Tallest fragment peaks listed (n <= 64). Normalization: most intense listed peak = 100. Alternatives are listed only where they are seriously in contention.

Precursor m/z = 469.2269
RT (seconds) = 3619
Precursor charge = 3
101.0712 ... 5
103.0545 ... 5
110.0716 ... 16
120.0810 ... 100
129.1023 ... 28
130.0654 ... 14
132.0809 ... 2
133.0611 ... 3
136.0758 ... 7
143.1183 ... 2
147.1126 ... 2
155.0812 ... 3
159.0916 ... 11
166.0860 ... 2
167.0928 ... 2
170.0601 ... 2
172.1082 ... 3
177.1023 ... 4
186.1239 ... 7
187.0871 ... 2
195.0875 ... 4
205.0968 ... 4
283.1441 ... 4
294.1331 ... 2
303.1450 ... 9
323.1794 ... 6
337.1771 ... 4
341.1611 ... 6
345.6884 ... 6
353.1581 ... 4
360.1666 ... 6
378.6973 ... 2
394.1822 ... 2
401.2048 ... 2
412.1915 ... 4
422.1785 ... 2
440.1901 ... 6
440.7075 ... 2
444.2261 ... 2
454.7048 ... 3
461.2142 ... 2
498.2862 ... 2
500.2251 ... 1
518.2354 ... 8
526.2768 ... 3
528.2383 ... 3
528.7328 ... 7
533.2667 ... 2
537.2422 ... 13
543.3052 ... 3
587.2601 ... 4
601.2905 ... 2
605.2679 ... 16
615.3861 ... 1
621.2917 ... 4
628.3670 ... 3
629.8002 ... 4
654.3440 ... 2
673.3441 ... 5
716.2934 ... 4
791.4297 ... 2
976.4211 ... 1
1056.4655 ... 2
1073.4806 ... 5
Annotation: 166.0860 (y1+), 303.1450 (y2+), 360.1666 (y3+), 461.2142 (y4+), 518.2354 (y5+), 605.2679 (y6+), 976.4211 (y9+), 1073.4806 (y10+), 537.2422 (y10++), 601.2905 (y11++), 629.8002 (y12++), 205.0968 (b2+), 673.3441 (b6+), 337.1771 (b6++), 401.2048 (b7++), 500.2251 (y5-H2O+), 587.2601 (y6-H2O+), 294.1331 (y6-H2O++), 716.2934 (y7-NH3+), 528.2383 (y10-H2O++), 528.7328 (y10-NH3++), 621.2917 (y12-NH3++), 187.0871 (b2-H2O+), 177.1023 (a2+), 155.0812 (int PG), 167.0928 (int GH-CO), 186.1239 (int GK), 195.0875 (int GH), 341.1611 (int PGW), 353.1581 (int GTGH), 101.0712 (imm. Q), 110.0716 (imm. H), 120.0810 (imm. F), 159.0916 (imm. W)
Sequence: FGKPGWQSGTGHF
Certainty: 0.99
Chemical formula: C66H88N18O17
Mass error: +1.0 ppm
Intensity explained: 68%
Cleavages seen: 11 of 12
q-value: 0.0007
Protein: SCP domain-containing protein (NEMVEDRAFT_v1g214210, A7SLP0)
Location: 87-99
Organism: Nematostella vectensis
Measured neutral mass: 1404.659 Da
Stretches of unproven order: G5-W6

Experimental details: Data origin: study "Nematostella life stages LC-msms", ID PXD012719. This one is from Nematostella vectensis. The protein sample was treated with trypsin for digestion. MS2 spectra: HCD, acquired on Q Exactive.